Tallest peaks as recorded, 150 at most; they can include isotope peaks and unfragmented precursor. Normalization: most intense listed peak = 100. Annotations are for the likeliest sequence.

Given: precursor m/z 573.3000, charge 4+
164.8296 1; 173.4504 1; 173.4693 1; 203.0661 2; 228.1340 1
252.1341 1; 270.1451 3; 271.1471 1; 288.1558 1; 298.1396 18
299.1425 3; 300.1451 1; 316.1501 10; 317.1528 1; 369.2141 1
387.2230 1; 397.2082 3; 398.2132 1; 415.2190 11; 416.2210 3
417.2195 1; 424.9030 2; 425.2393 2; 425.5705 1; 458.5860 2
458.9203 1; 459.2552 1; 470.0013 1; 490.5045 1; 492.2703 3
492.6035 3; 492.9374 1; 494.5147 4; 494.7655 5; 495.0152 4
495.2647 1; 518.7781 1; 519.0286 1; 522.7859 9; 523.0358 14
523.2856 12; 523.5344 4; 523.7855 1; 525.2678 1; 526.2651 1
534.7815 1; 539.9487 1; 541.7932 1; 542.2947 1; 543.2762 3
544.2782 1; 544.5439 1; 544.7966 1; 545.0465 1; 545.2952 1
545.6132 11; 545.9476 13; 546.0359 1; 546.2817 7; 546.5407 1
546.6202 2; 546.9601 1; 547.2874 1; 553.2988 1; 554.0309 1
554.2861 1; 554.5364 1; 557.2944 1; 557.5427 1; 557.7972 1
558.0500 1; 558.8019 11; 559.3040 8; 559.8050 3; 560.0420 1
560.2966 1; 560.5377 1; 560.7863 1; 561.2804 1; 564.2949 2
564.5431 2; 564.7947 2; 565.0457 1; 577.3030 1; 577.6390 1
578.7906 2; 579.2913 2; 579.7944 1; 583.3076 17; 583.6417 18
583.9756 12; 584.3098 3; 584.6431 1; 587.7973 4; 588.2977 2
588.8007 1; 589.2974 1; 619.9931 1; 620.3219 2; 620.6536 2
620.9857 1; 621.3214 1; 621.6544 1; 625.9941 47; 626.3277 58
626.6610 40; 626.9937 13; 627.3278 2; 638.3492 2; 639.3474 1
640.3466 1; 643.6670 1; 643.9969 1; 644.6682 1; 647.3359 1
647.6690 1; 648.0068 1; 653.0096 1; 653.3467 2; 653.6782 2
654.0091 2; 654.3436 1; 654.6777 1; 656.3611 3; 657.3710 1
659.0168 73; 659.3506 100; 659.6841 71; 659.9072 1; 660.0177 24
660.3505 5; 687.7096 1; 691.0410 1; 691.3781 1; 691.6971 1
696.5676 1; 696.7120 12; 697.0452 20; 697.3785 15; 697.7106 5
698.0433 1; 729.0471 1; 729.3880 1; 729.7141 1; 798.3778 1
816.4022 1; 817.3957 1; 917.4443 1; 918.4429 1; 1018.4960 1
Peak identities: 659.3506 y16^3+i, 659.0168 y16^3, 659.6841 y16^3+2i, 626.3277 y15^3+i, 625.9941 y15^3, 626.6610 y15^3+2i, 660.0177 y16^3+3i, 697.0452 y17^3+i, 298.1396 b3-H2O, 583.6417 y14^3+i, 583.3076 y14^3, 697.3785 y17^3+2i, 523.0358 y17^4+i, 545.9476 y13^3+i, 626.9937 y15^3+3i, 696.7120 y17^3, 523.2856 y17^4+2i, 583.9756 y14^3+2i, 415.2190 b4, 558.8019 y9^2, 545.6132 y13^3, 316.1501 b3, 522.7859 y17^4, 559.3040 y9^2+i, 546.2817 y13^3+2i, 697.7106 y17^3+3i, 494.7655 y16^4+i, 495.0152 y16^4+2i, 523.5344 y17^4+3i, 587.7973 b10^2, 494.5147 y16^4, 492.2703 y12^3, 584.3098 y14^3+3i, 397.2082 b4-H2O, 559.8050 y9^2+2i, 543.2762 b5, 492.6035 y12^3+i, 299.1425 b3-H2O+i, 416.2210 b4+i, 656.3611 b6, 578.7906 b10-H2O^2, 588.2977 b10^2+i, 579.2913 b10-H2O^2+i, 424.9030 y10^3, 546.6202 y13^3+3i, 620.3219 y5-NH3, 638.3492 b6-H2O, 203.0661 b2, 458.5860 y11^3, 425.2393 y10^3+i, 458.9203 y11^3+i, 492.9374 y12^3+2i, 317.1528 b3+i, 639.3474 b6-H2O+i, 544.7966 y18^4+i, 288.1558 a3, 495.2647 y16^4+3i, 729.3880 y12-NH3^2, 544.2782 b5+i, 398.2132 b4-H2O+i, 387.2230 a4, 525.2678 b5-H2O, 621.3214 y5-NH3+i, 588.8007 b10^2+2i, 579.7944 b10-H2O^2+2i, 459.2552 y11^3+2i, 545.0465 y18^4+2i, 544.5439 y18^4, 425.5705 y10^3+2i, 640.3466 b6-H2O+2i, 798.3778 b7-H2O, 917.4443 b8, 1018.4960 b9, 300.1451 b3-H2O+2i, 545.2952 y18^4+3i, 228.1340 int(VQ), 589.2974 b10^2+3i, 918.4429 b8+i
Potential peptides:
- DSIVQLC[Carbamidomethyl]TTRPERPMAFLR | 99%
Elemental formula: C98H164N30O29S2 | Precursor mass error: -0.6 ppm | Matched intensity: 93% | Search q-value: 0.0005 | Protein match: cAMP-dependent protein kinase type I-alpha regulatory subunit (Prkar1a, Q9DBC7) | Protein positions: 33-51 | Observed mass: 2289.171 Da

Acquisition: This one is from Mus musculus. The enzyme used for digestion was trypsin. Run on LTQ Orbitrap Elite, fragmented with CID.